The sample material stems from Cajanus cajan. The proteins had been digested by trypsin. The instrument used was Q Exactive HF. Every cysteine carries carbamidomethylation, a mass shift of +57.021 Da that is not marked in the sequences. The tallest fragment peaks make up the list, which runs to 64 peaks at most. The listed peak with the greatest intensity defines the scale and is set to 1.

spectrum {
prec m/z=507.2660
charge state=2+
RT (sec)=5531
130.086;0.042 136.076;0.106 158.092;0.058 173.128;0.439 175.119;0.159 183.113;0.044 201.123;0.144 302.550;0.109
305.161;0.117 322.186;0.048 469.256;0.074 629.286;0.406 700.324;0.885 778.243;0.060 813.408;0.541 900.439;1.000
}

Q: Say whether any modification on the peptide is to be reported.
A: No modifications to list.

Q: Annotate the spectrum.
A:
ion	m/z
y1-NH3	158.092
a2	173.128
y1	175.119
b2-H2O	183.113
b2	201.123
y2-NH3	305.161
y2	322.186
y3	469.256
y4	629.286
y5	700.324
y6	813.408
y7	900.439

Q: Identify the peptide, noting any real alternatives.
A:
1. ISIACFFR	99%

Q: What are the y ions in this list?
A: y1, y2, y3, y4, y5, y6 and y7.

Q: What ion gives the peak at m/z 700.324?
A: m/z 700.324 is assigned as y5, that is, the last 5 residues (ACFFR), charge 1+.